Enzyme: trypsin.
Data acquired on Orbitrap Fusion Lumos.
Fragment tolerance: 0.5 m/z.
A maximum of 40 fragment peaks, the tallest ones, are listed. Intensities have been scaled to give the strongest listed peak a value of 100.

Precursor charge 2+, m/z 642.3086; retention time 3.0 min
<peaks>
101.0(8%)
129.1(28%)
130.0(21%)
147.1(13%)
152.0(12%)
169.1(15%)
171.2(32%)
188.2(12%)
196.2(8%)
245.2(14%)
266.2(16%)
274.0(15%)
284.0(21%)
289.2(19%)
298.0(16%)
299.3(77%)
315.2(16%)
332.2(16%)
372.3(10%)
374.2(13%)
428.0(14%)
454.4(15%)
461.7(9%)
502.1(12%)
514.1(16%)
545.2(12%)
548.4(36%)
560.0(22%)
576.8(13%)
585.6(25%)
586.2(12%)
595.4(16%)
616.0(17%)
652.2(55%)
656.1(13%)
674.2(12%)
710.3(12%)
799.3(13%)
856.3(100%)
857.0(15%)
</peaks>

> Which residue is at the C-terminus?
Lysine, i.e. K.

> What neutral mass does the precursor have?
That works out to 1282.603 Da: (m/z − 1.00728) × 2.

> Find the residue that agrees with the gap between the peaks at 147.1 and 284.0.
Difference 136.9, in line with histidine (H) (residue mass 137.1).

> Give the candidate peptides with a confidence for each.
LGQEGFGSSHHK, almost certain

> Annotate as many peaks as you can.
856.3 is y(8), 299.3 is b(3), 652.2 is y(6), 548.4 is y(10)-18^2+, 171.2 is b(2), 129.1 is y(1)-18, 585.6 is y(11)^2+, 284.0 is y(2), 595.4 is y(5), 266.2 is y(2)-18, 428.0 is b(4), 799.3 is y(7), 147.1 is y(1)

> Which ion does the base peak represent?
Assignment for m/z 856.3: y(8), i.e. the last 8 residues (GFGSSHHK), charge 1+.